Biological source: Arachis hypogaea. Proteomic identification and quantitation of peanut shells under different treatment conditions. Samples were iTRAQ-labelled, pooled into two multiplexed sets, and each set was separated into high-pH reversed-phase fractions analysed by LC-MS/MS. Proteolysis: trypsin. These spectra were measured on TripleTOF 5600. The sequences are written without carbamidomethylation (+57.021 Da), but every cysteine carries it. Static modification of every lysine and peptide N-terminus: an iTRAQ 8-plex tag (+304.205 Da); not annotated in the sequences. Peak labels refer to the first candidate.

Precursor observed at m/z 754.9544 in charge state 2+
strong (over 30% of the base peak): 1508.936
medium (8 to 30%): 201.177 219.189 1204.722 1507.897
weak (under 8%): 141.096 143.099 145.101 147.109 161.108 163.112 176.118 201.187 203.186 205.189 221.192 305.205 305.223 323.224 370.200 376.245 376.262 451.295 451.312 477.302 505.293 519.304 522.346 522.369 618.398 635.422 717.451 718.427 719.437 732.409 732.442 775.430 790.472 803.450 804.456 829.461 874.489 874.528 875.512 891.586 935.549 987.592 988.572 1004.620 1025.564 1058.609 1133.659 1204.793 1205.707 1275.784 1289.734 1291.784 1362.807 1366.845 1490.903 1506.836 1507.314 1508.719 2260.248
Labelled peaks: [(451.312, "y1 +K"), (522.346, "y2 +A"), (635.422, "y3 +I"), (1004.620, "y7"), (1133.659, "y8 +E"), (376.245, "b1 +A"), (505.293, "b2 +E"), (732.409, "b4 +LN"), (803.450, "b5 +A"), (874.489, "b6 +A"), (987.592, "b7 +I"), (1058.609, "b8 +A"), (618.398, "y3-NH3"), (874.528, "y6-NH3"), (477.302, "a2")]
Match: AELNAAIAK
Conf.: 90%
Mods: only the fixed ones; Molecular formula: C53[13C]14H117N17[15N]2O19; Intensity explained: 18%